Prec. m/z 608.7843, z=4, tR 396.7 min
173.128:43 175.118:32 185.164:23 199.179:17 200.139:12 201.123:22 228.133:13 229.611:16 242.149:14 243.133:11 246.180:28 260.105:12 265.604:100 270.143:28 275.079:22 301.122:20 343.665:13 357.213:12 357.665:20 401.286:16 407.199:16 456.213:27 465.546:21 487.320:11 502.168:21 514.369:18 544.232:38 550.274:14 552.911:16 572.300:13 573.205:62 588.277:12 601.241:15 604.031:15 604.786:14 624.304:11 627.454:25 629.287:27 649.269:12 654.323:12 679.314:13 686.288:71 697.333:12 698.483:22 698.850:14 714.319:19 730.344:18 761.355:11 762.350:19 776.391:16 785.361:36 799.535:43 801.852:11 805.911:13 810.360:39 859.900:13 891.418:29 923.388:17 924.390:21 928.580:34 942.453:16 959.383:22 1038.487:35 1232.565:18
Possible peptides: {"M(ox)RED(-h2o)AIVC(cam)NIGHFDC(cam)ELQVK": "favoured", "M(ox)RE(-h2o)DAIVC(cam)NIGHFDC(cam)ELQVK": "outside chance"}
The peaks do not settle the modification site.
Interpreted peaks for the leading candidate: 246.180 is y2, 487.320 is y4, 776.391 is y6, 891.418 is y7, 1038.487 is y8, 588.277 is y9^2, 1232.565 is y10, 730.344 is y12^2, 810.360 is y13^2, 859.900 is y14^2, 265.604 is b4^2, 601.241 is b5, 301.122 is b5^2, 714.319 is b6, 357.665 is b6^2, 407.199 is b7^2, 544.232 is b9^2, 629.287 is b11^2, 465.546 is b12^3, 552.911 is b14^3, 649.269 is b16^3, 357.213 is y3-NH3, 801.852 is y13-NH3^2

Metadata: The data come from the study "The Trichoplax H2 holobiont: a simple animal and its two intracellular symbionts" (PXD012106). The material is from Trichoplax sp. H2. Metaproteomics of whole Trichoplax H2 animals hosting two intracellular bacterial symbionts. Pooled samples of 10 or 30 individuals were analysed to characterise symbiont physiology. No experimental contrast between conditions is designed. Sample conditions: material: whole animals. The peptides come from proteins digested with trypsin. Spectra from Q Exactive, fragmentation method HCD.